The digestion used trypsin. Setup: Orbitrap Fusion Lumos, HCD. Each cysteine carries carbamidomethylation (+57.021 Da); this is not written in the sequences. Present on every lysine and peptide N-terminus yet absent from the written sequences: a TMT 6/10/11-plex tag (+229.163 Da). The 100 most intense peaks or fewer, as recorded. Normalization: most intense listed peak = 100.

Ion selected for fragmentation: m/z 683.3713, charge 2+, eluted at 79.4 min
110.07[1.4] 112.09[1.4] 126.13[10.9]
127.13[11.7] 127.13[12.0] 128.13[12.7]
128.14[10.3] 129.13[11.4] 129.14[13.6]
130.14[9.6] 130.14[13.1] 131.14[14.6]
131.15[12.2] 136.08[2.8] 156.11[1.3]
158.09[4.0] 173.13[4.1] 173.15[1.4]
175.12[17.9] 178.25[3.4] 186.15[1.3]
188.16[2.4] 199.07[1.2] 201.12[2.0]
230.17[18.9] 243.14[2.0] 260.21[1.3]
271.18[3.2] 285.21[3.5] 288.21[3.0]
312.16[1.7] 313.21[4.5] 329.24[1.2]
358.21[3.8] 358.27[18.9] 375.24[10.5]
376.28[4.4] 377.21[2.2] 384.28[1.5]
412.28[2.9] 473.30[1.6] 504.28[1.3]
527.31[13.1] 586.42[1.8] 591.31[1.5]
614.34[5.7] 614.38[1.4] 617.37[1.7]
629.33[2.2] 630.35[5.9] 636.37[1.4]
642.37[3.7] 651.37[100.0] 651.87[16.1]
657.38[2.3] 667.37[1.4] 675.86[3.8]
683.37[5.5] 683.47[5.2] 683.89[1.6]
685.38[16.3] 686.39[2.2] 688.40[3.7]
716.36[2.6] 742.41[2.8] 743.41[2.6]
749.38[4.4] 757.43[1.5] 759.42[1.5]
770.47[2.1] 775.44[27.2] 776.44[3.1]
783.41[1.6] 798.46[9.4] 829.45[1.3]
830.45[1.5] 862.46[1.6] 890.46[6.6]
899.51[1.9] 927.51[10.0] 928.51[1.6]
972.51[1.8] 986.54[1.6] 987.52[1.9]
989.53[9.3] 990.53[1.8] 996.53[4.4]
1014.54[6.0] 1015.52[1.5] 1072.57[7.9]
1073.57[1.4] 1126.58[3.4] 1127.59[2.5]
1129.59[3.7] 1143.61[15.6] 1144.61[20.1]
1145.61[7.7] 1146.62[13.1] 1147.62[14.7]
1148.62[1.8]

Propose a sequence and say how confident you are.
1) M[Oxidation]VDSALESLR	99%

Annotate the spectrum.
* 175.12 = y1+ +R
* 288.21 = y2+ +L
* 375.24 = y3+ +S
* 504.28 = y4+ +E
* 617.37 = y5+ +L
* 688.40 = y6+ +A
* 775.44 = y7+ +S
* 890.46 = y8+ +D
* 989.53 = y9+ +V
* 377.21 = b1+ +M[Oxidation]
* 591.31 = b3+ +VD
* 749.38 = b5+ +SA
* 862.46 = b6+ +L
* 158.09 = y1-NH3+
* 271.18 = y2-NH3+
* 358.21 = y3-NH3+
* 757.43 = y7-H2O+
* 972.51 = y9-NH3+
* 412.28 = b2-CH4SO+
* 527.31 = b3-CH4SO+
* 614.34 = b4-CH4SO+
* 685.38 = b5-CH4SO+
* 798.46 = b6-CH4SO+
* 927.51 = b7-CH4SO+
* 1014.54 = b8-CH4SO+
* 651.37 = prec-CH4SO++
* 683.37 = prec++
* 112.09 = R-NH3 immonium
* 230.17 = tag ion
* 126.13 = reporter
* 127.13 = reporter
* 127.13 = reporter
* 128.13 = reporter
* 128.14 = reporter
* 129.13 = reporter
* 129.14 = reporter
* 130.14 = reporter
* 130.14 = reporter
* 131.14 = reporter
* 131.15 = reporter
* 651.87 = prec-CH4SO++ isotope
* 686.39 = b5-CH4SO+ isotope
* 776.44 = y7+ isotope
* 928.51 = b7-CH4SO+ isotope
* 990.53 = y9+ isotope